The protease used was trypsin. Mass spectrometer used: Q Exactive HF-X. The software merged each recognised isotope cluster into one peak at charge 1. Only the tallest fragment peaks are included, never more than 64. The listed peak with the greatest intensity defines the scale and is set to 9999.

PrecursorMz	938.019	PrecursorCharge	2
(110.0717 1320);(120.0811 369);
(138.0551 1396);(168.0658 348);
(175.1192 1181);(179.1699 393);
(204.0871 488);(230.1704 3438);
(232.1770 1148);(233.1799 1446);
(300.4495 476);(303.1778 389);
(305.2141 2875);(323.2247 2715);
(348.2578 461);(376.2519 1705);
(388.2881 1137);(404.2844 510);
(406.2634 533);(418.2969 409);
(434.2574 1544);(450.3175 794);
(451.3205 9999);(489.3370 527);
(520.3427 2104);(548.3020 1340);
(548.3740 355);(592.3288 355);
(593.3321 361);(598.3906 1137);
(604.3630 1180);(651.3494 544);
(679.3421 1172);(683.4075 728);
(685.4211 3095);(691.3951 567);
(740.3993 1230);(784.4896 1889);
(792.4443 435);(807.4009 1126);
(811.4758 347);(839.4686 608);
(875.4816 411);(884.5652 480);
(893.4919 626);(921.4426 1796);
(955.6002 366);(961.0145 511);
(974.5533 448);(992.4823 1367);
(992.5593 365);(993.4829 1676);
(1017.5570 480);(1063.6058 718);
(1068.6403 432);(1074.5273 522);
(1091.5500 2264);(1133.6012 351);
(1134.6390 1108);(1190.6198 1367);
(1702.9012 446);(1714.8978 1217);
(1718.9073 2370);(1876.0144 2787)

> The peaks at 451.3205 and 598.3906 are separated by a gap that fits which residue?
The residue matching the gap of 147.0701 is phenylalanine (F), residue mass 147.0684.

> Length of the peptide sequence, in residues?
11 residues long.

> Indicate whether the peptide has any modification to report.
Yes, a TMTpro tag on the N-terminus and a TMTpro tag on K11.

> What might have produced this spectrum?
- (tmtpro)-ENMQNAVVSFK(tmtpro) [high, 99%]

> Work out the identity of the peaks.
y1 451.3205
y2 598.3906
y3 685.4211
y4 784.4896
y7 1068.6403
b1 434.2574
b2 548.3020
b3 679.3421
b4 807.4009
b5 921.4426
b6 992.4823
b7 1091.5500
b8 1190.6198
b7-NH3 1074.5273
a1 406.2634
a3 651.3494
F immonium 120.0811
intact tag 305.2141
b6 iso1 993.4829

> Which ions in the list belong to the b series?
b1, b2, b3, b4, b5, b6, b7 and b8.